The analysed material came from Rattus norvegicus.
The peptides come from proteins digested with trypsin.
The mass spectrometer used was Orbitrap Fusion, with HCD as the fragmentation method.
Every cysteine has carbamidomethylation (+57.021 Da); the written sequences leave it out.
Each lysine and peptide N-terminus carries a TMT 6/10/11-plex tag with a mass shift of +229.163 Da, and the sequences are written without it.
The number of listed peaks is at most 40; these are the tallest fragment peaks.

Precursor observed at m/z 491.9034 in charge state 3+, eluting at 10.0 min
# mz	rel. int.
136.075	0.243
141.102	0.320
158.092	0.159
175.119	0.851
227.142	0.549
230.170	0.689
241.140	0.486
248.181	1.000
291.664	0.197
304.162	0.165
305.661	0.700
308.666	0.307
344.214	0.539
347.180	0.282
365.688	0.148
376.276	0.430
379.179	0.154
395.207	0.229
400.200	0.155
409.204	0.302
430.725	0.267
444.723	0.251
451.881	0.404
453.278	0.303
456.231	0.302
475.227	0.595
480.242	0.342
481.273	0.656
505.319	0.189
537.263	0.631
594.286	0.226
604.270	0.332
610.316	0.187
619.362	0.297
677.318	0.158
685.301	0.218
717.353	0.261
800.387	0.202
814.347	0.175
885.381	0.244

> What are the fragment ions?
175.119 = y(1) +R; 304.162 = y(2) +E; 475.227 = y(4) +GN; 604.270 = y(5) +E; 717.353 = y(6) +L; 344.214 = b(1) +N; 481.273 = b(2) +H; 241.140 = b(2)++; 610.316 = b(3) +E; 305.661 = b(3)++; 379.179 = b(4)++ +M[Oxidation]; 158.092 = y(1)-NH3; 800.387 = y(7)-CH4SO; 453.278 = a(2); 230.170 = whole tag

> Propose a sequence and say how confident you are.
NHEM[Oxidation]LEGNER
Confidence: secure